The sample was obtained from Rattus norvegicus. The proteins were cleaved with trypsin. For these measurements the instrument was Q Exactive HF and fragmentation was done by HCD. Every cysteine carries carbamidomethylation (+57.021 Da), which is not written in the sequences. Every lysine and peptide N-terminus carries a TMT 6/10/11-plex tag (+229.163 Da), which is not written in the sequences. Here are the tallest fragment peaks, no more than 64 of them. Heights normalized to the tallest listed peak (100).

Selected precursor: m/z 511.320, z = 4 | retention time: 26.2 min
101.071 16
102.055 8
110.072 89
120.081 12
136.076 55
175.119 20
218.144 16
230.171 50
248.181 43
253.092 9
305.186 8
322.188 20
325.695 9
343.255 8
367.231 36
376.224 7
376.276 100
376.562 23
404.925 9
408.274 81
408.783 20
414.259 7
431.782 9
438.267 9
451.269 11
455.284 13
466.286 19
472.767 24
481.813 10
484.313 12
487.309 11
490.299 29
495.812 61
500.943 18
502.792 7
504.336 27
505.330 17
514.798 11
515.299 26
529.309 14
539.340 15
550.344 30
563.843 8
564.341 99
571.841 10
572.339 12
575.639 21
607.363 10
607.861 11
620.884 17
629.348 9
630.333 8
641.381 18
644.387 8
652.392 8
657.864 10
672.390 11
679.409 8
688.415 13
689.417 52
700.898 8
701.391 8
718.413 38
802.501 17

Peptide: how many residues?
The peptide is 11 residues long.

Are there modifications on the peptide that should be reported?
No, none.

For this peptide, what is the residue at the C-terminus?
K = lysine.

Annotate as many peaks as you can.
y1 (376.28), y2 (504.34), y4 (689.42), y5 (802.50), b3++ (431.78), b4++ (495.81), b5++ (564.34), b5+++ (376.56), b6++ (620.88), b6+++ (414.26), y2-NH3 (487.31), y4-NH3 (672.39), Q immonium (101.07), H immonium (110.07), F immonium (120.08), whole tag (230.17)

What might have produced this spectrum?
KFQQHILGQQK (high)